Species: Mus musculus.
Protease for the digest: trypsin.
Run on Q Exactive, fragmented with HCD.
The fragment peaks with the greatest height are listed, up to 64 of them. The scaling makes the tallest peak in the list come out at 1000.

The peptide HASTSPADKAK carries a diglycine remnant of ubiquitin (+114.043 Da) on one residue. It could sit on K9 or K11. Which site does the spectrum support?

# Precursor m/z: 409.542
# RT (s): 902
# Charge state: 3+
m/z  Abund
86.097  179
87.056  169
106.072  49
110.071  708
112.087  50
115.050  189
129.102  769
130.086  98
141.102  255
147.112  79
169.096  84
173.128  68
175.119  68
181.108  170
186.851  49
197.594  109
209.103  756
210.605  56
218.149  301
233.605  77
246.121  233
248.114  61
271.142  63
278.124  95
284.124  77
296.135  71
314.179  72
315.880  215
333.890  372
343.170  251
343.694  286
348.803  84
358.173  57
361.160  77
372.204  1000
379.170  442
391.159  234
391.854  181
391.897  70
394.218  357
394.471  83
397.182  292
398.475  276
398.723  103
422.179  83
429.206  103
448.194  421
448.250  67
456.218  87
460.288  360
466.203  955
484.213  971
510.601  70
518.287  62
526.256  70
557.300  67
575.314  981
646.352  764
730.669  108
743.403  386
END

Localization to K9 is in line with y1 at 147.112 and y2 at 218.149; localization to K11 is not. Site assignment: K9 (HASTSPADK(gg)AK).

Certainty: 0.99
Peak labels: 372.204 y6++, 575.314 y4, 484.213 b5, 466.203 b5-H2O, 129.102 y1-H2O, 646.352 y5, 209.103 b2, 110.071 imm. H, 379.170 b4-H2O, 743.403 y6, 460.288 y3, 218.149 y2, 397.182 b4, 141.102 internal PA-CO, 181.108 a2, 429.206 internal ADK(gg), 130.086 y1-NH3, 278.124 b3-H2O, 456.218 a5, 169.096 internal PA, 147.112 y1, 233.605 b5-H2O++, 284.124 internal PAD, 314.179 internal K(gg)A, 296.135 b3, 557.300 y4-H2O, 358.173 internal DK(gg)